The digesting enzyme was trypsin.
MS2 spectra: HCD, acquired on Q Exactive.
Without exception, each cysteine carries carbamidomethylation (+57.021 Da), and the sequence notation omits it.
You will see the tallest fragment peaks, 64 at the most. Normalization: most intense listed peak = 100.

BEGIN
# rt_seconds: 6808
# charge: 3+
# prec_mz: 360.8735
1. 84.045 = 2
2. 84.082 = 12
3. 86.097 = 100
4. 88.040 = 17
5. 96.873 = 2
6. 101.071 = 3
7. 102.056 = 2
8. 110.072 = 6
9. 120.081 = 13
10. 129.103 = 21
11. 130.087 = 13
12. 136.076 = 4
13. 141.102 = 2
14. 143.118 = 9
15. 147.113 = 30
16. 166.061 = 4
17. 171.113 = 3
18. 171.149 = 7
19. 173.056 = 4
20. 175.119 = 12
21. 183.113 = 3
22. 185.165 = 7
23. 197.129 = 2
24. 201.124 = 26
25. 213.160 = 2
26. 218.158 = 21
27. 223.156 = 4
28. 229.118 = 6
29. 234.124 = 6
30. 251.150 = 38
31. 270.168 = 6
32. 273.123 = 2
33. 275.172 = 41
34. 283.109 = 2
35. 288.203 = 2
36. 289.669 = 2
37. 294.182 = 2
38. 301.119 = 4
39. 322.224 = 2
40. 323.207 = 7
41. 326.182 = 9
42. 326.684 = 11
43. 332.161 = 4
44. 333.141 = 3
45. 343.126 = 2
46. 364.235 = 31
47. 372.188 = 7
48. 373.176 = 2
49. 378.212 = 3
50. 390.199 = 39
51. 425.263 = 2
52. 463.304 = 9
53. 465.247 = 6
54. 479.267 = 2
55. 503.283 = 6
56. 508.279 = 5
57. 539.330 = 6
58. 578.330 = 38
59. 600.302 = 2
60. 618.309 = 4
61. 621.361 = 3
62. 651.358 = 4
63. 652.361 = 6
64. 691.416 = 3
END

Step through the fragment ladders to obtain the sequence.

The neutral mass of the precursor (m/z 360.8735, 3+) is 1079.599 Da.

y ions, from the C-terminus, starting at water plus a proton (19.018):
y1 147.113: +128.095 = K
y? 275.172: +128.059 = a gap consistent with Q, or A + G
y? 390.199: +115.027 = D
y? 503.283: +113.084 = L/I
y? 618.309: +115.026 = D
Remaining mass between the last y ion and MH+: 462.30 = a stretch of undetermined residues

We read the b series from the N-terminus, starting from a proton (1.007):
b2 251.150: +250.143 = a gap consistent with H + L/I
b3 364.235: +113.085 = L/I
b4 463.304: +99.069 = V
b5 578.330: +115.026 = D
b6 691.416: +113.086 = L/I

What the steps support is (250.143 Da)LVDLD(128.059 Da)K; they leave the rest open. L is written for L/I.

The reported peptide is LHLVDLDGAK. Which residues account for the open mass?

250.143: LH, 250.143 by calculation
128.059: GA, 128.059 by calculation
The peptide's calculated mass is 1079.598 Da.

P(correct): 99%
Explained peaks: Imm-L/I 86.097, y3 275.172, y4 390.199, b5 578.330, b2 251.150, b3 364.235, y1 147.113, y2-NH3 201.124, y1-H2O 129.103, Imm-D 88.040, y1-NH3 130.087, Imm-K-NH3 84.082, b4 463.304, y4-H2O 372.188, int LV-CO 185.165, y5 503.283, Imm-H 110.072, int DL 229.118, int HLVD 465.247, int DG 173.056, y6 618.309, a2 223.156, b6 691.416, y4-NH3 373.176, y6-H2O 600.302, b5^2+ 289.669, int LV 213.160